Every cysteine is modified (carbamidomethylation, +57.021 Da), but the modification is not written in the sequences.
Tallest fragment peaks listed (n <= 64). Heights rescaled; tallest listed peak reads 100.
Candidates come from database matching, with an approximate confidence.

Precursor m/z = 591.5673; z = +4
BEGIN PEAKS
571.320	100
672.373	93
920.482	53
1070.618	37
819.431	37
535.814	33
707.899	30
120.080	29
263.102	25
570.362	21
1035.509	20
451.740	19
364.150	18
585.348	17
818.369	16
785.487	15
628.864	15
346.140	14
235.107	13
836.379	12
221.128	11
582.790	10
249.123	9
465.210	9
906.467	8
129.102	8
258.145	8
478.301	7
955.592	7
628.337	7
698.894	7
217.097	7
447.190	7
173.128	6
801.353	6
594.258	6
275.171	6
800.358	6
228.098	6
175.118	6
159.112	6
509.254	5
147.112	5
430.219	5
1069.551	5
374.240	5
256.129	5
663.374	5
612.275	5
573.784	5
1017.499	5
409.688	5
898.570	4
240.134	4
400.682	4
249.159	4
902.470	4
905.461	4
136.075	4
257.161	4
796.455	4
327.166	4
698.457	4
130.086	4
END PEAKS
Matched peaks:
y1 +K 147.11
y2 +Q 275.17
y3 +V 374.24
y5 +PV 570.36
y6 +K 698.46
y7 +S 785.49
y8 +L 898.57
y9 +G 955.59
y9++ 478.30
y10 +N[Deamidated] 1070.62
y10++ 535.81
y11++ +V 585.35
y12++ +S 628.86
y14++ +AS 707.90
b2 +QK 257.16
b7 836.38
y1-H2O 129.10
y1-NH3 130.09
y2-NH3 258.15
y13-H2O++ 663.37
y14-H2O++ 698.89
b2-NH3 240.13
b2-H2O++ 120.08
b7-H2O 818.37
b7-H2O++ 409.69
int FES-H2O 346.14
int FES 364.15
Peptide call: QKEFESSLASSVN[Deamidated]GLSKPVVQK
Reliability: almost certain
Theoretical neutral mass: 2362.2380 Da
Error: +0.9 ppm
Explained intensity: 39%
Backbone bonds with an ion: 14 of 21
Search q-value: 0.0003
Protein match: Inactive ATP-dependent zinc metalloprotease FTSHI 5 (KIW84_063900, A0A9D4WB26)
Protein positions: 292-313
Species: Pisum sativum

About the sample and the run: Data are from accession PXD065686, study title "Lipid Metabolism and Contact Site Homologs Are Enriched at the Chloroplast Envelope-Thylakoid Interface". This one is from Lathyrus oleraceus. The study asks how lipids move from the chloroplast envelope to the thylakoid membrane, testing for direct membrane contacts. Pea chloroplast membranes were split into inner envelope and thylakoid fractions and then separated on continuous sucrose gradients. Serial gradient fractions were profiled by proteomics to find proteins enriched in an intermediate-density membrane population. Sample details: material: chloroplast membrane fraction; extract: sucrose gradient membrane fraction, in-gel tryptic digest. The sample was digested using trypsin. Mass spectrometer used: Orbitrap Eclipse.